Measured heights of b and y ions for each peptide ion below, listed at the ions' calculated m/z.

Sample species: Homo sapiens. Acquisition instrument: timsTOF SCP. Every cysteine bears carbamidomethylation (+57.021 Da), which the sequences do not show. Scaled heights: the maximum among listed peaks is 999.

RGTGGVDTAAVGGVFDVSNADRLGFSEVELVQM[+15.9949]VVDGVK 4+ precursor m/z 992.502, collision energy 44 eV
303.20 596 y3
372.69 559 b8²⁺
418.23 770 y4
443.72 716 b10²⁺
446.23 734 y8²⁺
493.26 999 b11²⁺
517.30 530 y5
521.77 860 b12²⁺
528.29 740 b6
550.28 698 b13²⁺
552.31 475 y10²⁺
616.37 457 y6
643.32 223 b7
730.89 211 y13²⁺
763.40 403 y7
815.40 800 b9
886.44 439 b10
891.46 331 y8
916.45 439 b20²⁺
985.51 566 b11
990.53 488 y9
1042.53 180 b12
1052.01 746 b22²⁺
1103.61 632 y10
1108.56 427 b23²⁺
1161.09 590 y21²⁺
1204.61 620 y22²⁺
1210.60 614 b25²⁺
1232.66 361 y11
1318.64 307 b27²⁺

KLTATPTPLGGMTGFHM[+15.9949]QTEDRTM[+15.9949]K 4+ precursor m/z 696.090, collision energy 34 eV
343.23 547 b3
357.21 515 b7²⁺
490.79 609 b10²⁺
515.32 521 b5
551.30 490 y4
586.26 440 y9²⁺
612.37 502 b6
635.35 999 b13²⁺
654.79 986 y10²⁺
666.32 57 y5
713.42 955 b7
756.83 509 y12²⁺
807.36 666 y13²⁺
872.88 773 y14²⁺
896.41 57 y7
901.39 440 y15²⁺
923.56 276 b9
929.90 961 y16²⁺
980.58 434 b10
986.44 635 y17²⁺
1024.47 232 y8
1034.97 421 y18²⁺
1037.60 339 b11

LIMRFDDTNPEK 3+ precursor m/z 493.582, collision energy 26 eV
373.21 258 y3
487.25 557 y4
561.26 553 y9²⁺
588.30 123 y5
626.78 999 y10²⁺
666.82 585 b11²⁺
683.33 459 y11²⁺
703.33 332 y6

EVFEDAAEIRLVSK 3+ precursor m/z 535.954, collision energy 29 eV
333.21 284 y3
358.24 613 y6²⁺
422.77 416 y7²⁺
446.30 288 y4
458.28 768 y8²⁺
493.80 507 y9²⁺
551.32 553 y10²⁺
602.40 288 y5
615.84 405 y11²⁺
637.32 480 b11²⁺
689.37 999 y12²⁺
715.48 333 y6
844.53 125 y7
891.37 140 b8
915.56 238 y8
986.60 261 y9
1230.67 261 y11

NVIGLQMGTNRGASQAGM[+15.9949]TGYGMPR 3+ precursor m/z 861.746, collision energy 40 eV
327.20 999 b3
384.22 825 b4
403.21 520 y3
497.31 513 b5
625.37 222 b6
656.84 597 b13²⁺
671.80 895 y13²⁺
680.32 368 y6
756.41 486 b7
781.37 284 y7
914.41 381 y18²⁺
928.40 458 y8
979.94 673 y19²⁺
985.42 409 y9
1043.96 763 y20²⁺
1056.46 146 y10
1100.51 583 y21²⁺
1129.02 458 y22²⁺
1185.56 395 y23²⁺
1312.68 291 b13

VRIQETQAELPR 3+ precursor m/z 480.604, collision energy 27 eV
272.17 808 y2
385.26 669 y3
497.32 842 b4
514.30 817 y4
585.34 999 y5
626.36 530 b5
713.39 348 y6
855.47 513 b7

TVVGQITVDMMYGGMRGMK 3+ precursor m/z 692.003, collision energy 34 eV
278.15 596 y2
357.21 806 b4
485.27 338 b5
491.28 395 y4
581.26 677 y10²⁺
679.34 580 y6
688.30 532 y12²⁺
736.36 677 y7
738.83 774 y13²⁺
795.37 999 y14²⁺
887.91 991 y16²⁺
913.50 330 b9
937.44 814 y17²⁺
964.45 798 b18²⁺
1030.46 459 y9
1276.53 322 y11

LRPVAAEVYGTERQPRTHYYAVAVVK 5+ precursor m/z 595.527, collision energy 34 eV
270.19 725 b2
345.25 274 y3
416.29 108 y4
466.31 774 b4
515.36 960 y5
537.35 999 b5
586.39 920 y6
608.39 548 b6
737.43 598 b7
749.46 333 y7
1113.08 88 b19²⁺